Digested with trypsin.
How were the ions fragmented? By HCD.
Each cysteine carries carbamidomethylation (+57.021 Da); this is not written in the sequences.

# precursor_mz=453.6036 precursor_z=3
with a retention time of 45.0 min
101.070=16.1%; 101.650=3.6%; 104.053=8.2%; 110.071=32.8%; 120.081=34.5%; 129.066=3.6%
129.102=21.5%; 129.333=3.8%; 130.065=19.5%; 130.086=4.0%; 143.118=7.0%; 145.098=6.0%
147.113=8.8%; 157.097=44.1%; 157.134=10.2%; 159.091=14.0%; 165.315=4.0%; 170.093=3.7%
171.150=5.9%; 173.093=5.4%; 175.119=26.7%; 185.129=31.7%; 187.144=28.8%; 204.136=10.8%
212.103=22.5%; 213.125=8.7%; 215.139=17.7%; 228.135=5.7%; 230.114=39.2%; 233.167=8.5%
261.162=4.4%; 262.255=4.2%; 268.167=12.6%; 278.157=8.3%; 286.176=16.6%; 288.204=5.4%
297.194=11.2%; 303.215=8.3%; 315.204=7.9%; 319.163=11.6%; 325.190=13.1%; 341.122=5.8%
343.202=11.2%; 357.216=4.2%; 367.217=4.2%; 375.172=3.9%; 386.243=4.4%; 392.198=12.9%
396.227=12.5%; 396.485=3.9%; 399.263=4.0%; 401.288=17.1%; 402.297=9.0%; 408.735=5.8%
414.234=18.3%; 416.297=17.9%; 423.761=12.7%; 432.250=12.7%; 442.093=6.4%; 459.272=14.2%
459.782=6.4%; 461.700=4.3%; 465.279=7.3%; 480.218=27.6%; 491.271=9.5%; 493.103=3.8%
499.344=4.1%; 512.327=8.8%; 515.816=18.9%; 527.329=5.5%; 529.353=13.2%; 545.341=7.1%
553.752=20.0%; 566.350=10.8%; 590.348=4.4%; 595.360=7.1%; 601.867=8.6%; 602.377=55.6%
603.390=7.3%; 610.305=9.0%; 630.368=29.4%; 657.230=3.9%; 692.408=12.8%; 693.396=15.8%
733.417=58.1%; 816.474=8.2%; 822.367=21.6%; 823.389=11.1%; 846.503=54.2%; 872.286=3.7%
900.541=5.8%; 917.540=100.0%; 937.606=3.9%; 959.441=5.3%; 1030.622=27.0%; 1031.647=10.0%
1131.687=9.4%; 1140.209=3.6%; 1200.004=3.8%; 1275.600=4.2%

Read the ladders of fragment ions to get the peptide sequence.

Precursor neutral mass is 1357.789 Da (m/z 453.6036, charge state 3+).

From a start of water plus a proton (19.018), the y ions read from the C-terminal end:
y1 175.119: +156.101 = R
y2 303.215: +128.096 = K
y3 416.297: +113.082 = L/I
y4 602.377: +186.080 = W
y5 733.417: +131.040 = M
y6 846.503: +113.086 = L/I
y7 917.540: +71.037 = A
y8 1030.622: +113.082 = L/I
y9 1131.687: +101.065 = T
What is left from the last y ion to MH+: 227.11 = a gap that fits L/I + N, or Q + V (order open)

b ladder (N-terminus first), start = proton (1.007):
b 157.097: +156.090 = a gap that fits R, or G + V (order open)
b 228.135: +71.038 = A

The steps fix [gap 156.090]ATLALMWLKR, where a mass stands for residues that they leave open. I and L are not distinguished.

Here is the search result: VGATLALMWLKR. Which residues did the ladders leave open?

Gap 156.090 -> VG (156.090)
Peptide mass: 1357.790 Da (calculated).

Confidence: near certain, 99%
Assignments: 175.119 y1, 303.215 y2, 416.297 y3, 602.377 y4, 733.417 y5, 367.217 y5^2, 846.503 y6, 423.761 y6^2, 917.540 y7, 459.272 y7^2, 1030.622 y8, 515.816 y8^2, 1131.687 y9, 601.867 y10^2, 630.368 y11^2, 157.097 b2, 228.135 b3, 129.102 a2, 101.070 int. GA-CO, 129.066 int. GA, 145.098 int. AT-CO, 157.134 int. LA-CO, 173.093 int. AT, 185.129 int. LA, 187.144 int. TL-CO, 212.103 int. GAT-H2O, 215.139 int. TL, 230.114 int. GAT, 268.167 int. ATL-H2O, 286.176 int. ATL, 357.216 int. ATLA, 399.263 int. TLAL, 104.053 immonium M, 159.091 immonium W